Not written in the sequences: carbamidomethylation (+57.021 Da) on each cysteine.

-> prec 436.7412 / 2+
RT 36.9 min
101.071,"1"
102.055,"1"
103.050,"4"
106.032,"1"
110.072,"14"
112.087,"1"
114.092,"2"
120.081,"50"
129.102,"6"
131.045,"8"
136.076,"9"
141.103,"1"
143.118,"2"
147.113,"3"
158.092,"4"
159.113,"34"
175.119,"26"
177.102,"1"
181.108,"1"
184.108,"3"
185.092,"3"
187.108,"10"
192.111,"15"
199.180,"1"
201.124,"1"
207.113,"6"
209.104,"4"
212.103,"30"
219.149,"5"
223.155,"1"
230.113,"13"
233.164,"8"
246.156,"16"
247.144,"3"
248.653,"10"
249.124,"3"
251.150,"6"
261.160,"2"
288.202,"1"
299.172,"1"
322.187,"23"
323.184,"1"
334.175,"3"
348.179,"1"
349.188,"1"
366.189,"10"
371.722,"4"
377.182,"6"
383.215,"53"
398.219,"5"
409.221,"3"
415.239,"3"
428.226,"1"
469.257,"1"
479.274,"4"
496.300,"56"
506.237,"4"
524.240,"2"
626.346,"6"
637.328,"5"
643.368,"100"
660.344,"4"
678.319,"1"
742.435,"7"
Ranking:
1. [+43.0058]-SVFLHAR (0.90)
Modified residues: carbamylation on the N-terminus
Molecular formula: C39H61N13O10
Monoisotopic mass: 871.4664 Da
Precursor mass error: +1.6 ppm
Share of listed intensity explained: 78%
Bond coverage: 6 of 6
Protein: Complement component C8 beta chain (C8B, P07358)
Species: Homo sapiens
Measured neutral mass: 871.468 Da
Order not fixed by the main ion series: none
Ion assignments:
101.071,"1" <none>
102.055,"1" <none>
103.050,"4" <a1>
106.032,"1" <none>
110.072,"14" <immonium H>
112.087,"1" <immonium R-NH3>
114.092,"2" <none>
120.081,"50" <immonium F>
129.102,"6" <none>
131.045,"8" <b1>
136.076,"9" <none>
141.103,"1" <none>
143.118,"2" <none>
147.113,"3" <none>
158.092,"4" <y1-NH3>
159.113,"34" <none>
175.119,"26" <y1>
177.102,"1" <none>
181.108,"1" <int. HA-CO>
184.108,"3" <none>
185.092,"3" <none>
187.108,"10" <none>
192.111,"15" <none>
199.180,"1" <none>
201.124,"1" <none>
207.113,"6" <none>
209.104,"4" <int. HA>
212.103,"30" <b2-H2O>
219.149,"5" <int. VF-CO>
223.155,"1" <int. LH-CO>
230.113,"13" <b2>
233.164,"8" <int. FL-CO>
246.156,"16" <y2>
247.144,"3" <int. VF>
248.653,"10" <y4(2+)>
249.124,"3" <none>
251.150,"6" <int. LH>
261.160,"2" <int. FL>
288.202,"1" <none>
299.172,"1" <none>
322.187,"23" <y5(2+)>
323.184,"1" <none>
334.175,"3" <none>
348.179,"1" <none>
349.188,"1" <a3>
366.189,"10" <y3-NH3>
371.722,"4" <y6(2+)>
377.182,"6" <b3>
383.215,"53" <y3>
398.219,"5" <int. FLH>
409.221,"3" <none>
415.239,"3" <none>
428.226,"1" <p-NH3(2+)>
469.257,"1" <int. FLHA>
479.274,"4" <y4-NH3>
496.300,"56" <y4>
506.237,"4" <none>
524.240,"2" <none>
626.346,"6" <y5-NH3>
637.328,"5" <none>
643.368,"100" <y5>
660.344,"4" <none>
678.319,"1" <none>
742.435,"7" <y6>

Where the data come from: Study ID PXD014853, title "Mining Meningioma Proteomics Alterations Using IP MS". This sample is of Homo sapiens origin. The proteins were cleaved with trypsin. Recorded with HCD fragmentation (instrument: Q Exactive).